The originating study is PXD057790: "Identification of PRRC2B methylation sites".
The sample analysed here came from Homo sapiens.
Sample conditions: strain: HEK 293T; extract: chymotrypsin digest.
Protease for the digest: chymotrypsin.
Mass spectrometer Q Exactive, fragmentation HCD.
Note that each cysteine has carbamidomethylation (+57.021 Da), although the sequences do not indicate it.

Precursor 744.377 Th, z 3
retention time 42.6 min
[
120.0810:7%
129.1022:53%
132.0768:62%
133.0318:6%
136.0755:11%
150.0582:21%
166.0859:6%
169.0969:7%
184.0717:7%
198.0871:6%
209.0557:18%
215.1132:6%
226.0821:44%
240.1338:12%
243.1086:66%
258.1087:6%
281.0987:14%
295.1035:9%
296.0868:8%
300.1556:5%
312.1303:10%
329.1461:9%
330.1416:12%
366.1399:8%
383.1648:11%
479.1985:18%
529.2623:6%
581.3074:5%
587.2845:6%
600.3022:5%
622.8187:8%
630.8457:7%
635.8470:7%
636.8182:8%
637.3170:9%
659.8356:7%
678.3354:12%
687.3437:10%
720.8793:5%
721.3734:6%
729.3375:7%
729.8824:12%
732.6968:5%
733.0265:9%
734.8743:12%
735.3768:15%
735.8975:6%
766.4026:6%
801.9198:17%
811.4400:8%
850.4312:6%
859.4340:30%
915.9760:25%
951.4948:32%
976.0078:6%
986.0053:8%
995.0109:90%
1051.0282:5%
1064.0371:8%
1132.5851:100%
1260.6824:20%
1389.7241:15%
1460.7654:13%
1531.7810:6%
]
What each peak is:
y1 +M	150.0582
y2 +M	281.0987
y4 +PT	479.1985
y10	1132.5851
y11 +K	1260.6824
y11++	630.8457
y12 +E	1389.7241
y13 +A	1460.7654
y14++ +A	766.4026
y15++ +A	801.9198
y16++ +D	859.4340
y17++ +I	915.9760
y18++ +A	951.4948
y19++ +S	995.0109
b2 +NQ	243.1086
b3 +S	330.1416
b19++	976.0078
y16-H2O++	850.4312
y19-H2O++	986.0053
b2-NH3	226.0821
b3-H2O	312.1303
b4-H2O	383.1648
a2	215.1132
int. DAA	258.1087
int. AID	300.1556
int. DAAA	329.1461
Proposed sequence: NQSAIDAAAEKPSVRLTPTMM
P(correct): 99%
Not ruled out: nothing close
Calculated monoisotopic mass: 2230.1086 Da; Intensity explained: 60%; Cleavages seen: 13 of 20; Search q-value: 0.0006; From protein: Branched-chain alpha-ketoacid dehydrogenase kinase (BCKDK, O14874); Protein positions: 55-75